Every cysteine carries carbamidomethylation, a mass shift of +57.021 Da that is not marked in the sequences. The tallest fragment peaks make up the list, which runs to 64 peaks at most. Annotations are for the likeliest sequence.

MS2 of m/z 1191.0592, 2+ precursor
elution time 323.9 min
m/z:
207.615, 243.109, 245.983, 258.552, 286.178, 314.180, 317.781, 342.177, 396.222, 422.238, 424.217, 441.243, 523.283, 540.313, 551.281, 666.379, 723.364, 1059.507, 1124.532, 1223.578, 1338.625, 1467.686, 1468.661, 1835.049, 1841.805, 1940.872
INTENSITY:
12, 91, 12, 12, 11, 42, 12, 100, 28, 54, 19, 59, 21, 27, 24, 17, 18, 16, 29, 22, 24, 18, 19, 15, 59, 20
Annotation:
422.238,y3
551.281,y4
723.364,y6
1124.532,y10
1223.578,y11
1338.625,y12
1841.805,y17
1940.872,y18
243.109,b3
342.177,b4
441.243,b5
540.313,b6
424.217,b5-NH3
523.283,b6-NH3
314.180,a4
286.178,int VVS
Proposed peptide: GANVVVSDTAEDVGNETTAEFQK, probability 0.99
PTMs: none
Elemental formula: C99H157N27O41
Monoisotopic mass: 2380.1030 Da
Precursor mass error: +0.3 ppm
Cleavages seen: 10 of 22
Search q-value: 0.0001
Precursor neutral mass: 2380.104 Da
Residues whose order the peaks leave open: G1-N3, S7-E11, G14-T17, T18-A19, F21-K23

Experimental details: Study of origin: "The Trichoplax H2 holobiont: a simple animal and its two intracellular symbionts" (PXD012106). The sample was sourced from Trichoplax sp. H2. Conditions of this sample: material: whole animals. Protein digestion was performed with trypsin. Spectra from Q Exactive, fragmentation method HCD.